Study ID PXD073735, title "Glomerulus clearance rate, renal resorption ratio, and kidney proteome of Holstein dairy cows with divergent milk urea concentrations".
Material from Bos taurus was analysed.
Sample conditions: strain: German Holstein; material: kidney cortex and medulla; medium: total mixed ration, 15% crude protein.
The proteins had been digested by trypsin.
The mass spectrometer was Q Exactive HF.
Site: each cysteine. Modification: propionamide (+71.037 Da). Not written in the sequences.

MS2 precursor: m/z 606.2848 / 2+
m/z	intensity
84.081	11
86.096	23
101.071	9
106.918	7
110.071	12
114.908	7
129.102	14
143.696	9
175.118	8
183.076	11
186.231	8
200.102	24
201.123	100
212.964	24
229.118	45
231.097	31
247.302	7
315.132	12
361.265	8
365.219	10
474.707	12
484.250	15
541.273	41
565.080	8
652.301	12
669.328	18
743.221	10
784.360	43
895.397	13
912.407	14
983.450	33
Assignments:
y2 231.097
y4 484.250
y5 541.273
y6 669.328
y7 784.360
y8 912.407
y9 983.450
b2 229.118
y6-NH3 652.301
y8-NH3 895.397
a2 201.123
int AQ 200.102
immonium L/I 86.096
immonium Q 101.071
Shortlist:
#1 DIAQDQGPRPD [0.99]
Modifications: none | Theoretical neutral mass: 1210.5578 Da | Matched intensity: 70% | Bonds covered: 7 of 10 | Source protein: 11-beta-hydroxysteroid dehydrogenase type 2 (HSD11B2, O77667) | Position in protein: 388-398 | Species: Bos taurus | Precursor neutral mass: 1210.555 Da | Order taken from the database: D1-I2, P8-R9, P10-D11